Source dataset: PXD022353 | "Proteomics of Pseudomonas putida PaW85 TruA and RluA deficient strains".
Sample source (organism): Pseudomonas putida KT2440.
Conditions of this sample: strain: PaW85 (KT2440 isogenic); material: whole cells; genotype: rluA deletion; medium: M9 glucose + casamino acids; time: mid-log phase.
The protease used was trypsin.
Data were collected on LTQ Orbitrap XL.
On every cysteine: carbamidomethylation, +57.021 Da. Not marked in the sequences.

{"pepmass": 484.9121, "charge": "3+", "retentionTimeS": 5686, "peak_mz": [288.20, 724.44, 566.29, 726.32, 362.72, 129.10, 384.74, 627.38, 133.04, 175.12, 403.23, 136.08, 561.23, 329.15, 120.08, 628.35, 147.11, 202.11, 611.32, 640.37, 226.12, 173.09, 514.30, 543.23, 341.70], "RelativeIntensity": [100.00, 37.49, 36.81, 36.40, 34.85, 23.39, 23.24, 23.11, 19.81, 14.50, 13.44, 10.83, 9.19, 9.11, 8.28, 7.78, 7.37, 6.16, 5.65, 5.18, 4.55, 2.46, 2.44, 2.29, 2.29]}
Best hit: SNKLANVCYDIR
Assignment confidence: 0.99
Modifications: only the fixed ones | Formula: C61H101N19O20S | Calculated mass: 1451.7191 Da | Mass error: -3.2 ppm | Matched intensity: 55% | Cleavages seen: 7 of 11 | Source protein: Glutamate-pyruvate aminotransferase AlaA (alaA, Q88LQ7) | Precursor neutral mass: 1451.714 Da
Identified fragments: 288.20 is y2, 566.29 is y4, 726.32 is y5, 133.04 is immonium C(cam), 175.12 is y1, 403.23 is y3, 136.08 is immonium Y, 628.35 is b6, 611.32 is b6-NH3, 514.30 is b5